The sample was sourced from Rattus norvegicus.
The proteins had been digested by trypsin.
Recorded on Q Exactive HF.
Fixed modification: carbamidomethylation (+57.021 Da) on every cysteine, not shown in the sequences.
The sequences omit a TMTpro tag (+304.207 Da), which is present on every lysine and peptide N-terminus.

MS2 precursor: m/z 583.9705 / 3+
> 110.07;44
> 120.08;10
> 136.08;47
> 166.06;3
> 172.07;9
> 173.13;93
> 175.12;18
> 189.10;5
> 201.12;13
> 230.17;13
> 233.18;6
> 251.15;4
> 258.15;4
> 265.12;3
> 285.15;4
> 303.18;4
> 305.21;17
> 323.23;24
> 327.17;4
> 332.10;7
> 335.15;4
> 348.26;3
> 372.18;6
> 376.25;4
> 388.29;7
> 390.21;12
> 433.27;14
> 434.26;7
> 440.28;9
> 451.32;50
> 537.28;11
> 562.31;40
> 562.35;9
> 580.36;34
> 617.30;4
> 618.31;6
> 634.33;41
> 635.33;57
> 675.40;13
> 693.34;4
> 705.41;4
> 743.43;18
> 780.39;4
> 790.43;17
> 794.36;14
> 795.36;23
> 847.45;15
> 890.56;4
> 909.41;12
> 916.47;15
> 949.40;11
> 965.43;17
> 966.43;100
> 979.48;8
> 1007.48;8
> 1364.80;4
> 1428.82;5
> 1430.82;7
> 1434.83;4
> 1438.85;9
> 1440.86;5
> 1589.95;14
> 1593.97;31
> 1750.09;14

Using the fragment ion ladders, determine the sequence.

The uncharged mass of the precursor at m/z 583.9705 (3+) is 1748.890 Da.

y ions read from the C-terminal end; the starting point is water plus a proton (19.018):
y1 451.32: +432.30 = K(+304.21)
y2 580.36: +129.04 = E
y3 743.43: +163.07 = Y
Subtracting the last y ion from MH+: 1006.47 = unidentified residues

b series, reading in from the N-terminus, initial value a proton (1.007):
b1 433.27: +432.26 = Q with the terminal +304.21
b2 562.31: +129.04 = E
b3 675.40: +113.09 = L/I
b4 790.43: +115.03 = D
b5 847.45: +57.02 = G
b6 1007.48: +160.03 = C(+57.02)
Taking water and the last b ion from MH+ leaves 724.41 = unidentified residues

QELDGCYEK matches; calculated mass 1748.890 Da. These steps cannot tell L from I.

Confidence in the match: 99%
Peaks accounted for: 451.32: y1; 580.36: y2; 743.43: y3; 433.27: b1; 562.31: b2; 675.40: b3; 790.43: b4; 847.45: b5; 1007.48: b6; 562.35: y2-H2O; 979.48: a6; 136.08: immonium Y; 305.21: cleaved tag